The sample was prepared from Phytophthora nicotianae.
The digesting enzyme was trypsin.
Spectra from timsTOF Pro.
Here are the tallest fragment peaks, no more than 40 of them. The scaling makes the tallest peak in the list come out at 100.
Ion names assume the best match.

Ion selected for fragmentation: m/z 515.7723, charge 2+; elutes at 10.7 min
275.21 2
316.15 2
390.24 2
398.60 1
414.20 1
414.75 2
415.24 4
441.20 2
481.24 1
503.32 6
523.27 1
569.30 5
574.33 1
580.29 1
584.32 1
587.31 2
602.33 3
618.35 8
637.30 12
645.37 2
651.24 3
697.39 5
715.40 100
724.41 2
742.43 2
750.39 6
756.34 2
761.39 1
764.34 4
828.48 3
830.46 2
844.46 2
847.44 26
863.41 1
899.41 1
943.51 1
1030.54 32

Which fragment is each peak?
275.21 y2 +KK, 390.24 y3 +D, 503.32 y4 +I, 618.35 y5 +D, 715.40 y6 +P, 828.48 y7 +I, 414.75 y7^2+, 943.51 y8 +D, 316.15 b3 +SDI, 756.34 b7, 697.39 y6-H2O, 1030.54 p, 441.20 DIPD internal, 569.30 PDIDK internal

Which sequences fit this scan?
SDIPDIDKK (prob. 99%)

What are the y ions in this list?
y2, y3, y4, y5, y6, y7 and y8.